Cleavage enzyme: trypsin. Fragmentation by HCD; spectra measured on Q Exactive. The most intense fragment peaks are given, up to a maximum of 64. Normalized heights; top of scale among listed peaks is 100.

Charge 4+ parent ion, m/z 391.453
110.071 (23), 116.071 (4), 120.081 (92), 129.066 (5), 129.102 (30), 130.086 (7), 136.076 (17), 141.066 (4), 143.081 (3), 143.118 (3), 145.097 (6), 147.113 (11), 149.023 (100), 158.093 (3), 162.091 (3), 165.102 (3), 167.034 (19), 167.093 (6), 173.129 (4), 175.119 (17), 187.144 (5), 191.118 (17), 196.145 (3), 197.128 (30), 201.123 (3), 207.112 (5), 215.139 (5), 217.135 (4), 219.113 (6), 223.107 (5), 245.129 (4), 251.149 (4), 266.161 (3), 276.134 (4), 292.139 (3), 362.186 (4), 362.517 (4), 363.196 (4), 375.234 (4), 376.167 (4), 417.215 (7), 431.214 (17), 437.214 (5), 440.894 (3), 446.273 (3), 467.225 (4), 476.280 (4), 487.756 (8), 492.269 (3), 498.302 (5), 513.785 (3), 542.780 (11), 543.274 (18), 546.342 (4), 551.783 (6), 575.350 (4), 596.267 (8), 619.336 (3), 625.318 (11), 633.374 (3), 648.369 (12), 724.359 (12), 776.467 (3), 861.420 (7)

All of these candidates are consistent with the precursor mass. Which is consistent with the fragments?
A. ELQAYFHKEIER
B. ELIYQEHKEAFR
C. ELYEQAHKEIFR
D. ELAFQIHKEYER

Answer: D
The counts of b and y ions that match are 2 for A, 2 for B, 2 for C and 11 for D.

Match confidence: 0.99
Peak identities:
110.071: Imm-H
120.081: Imm-F
136.076: Imm-Y
158.093: y1-NH3
175.119: y1
191.118: int. AF-CO
215.139: a2
219.113: int. AF
251.149: int. IH
266.161: int. HK
276.134: int. FQ
417.215: y9+++
431.214: y6++
440.894: y10+++
467.225: y3
487.756: y7++
542.780: y8-H2O++
543.274: y8-NH3++
551.783: y8++
596.267: y4
625.318: y9++
724.359: y5
861.420: y6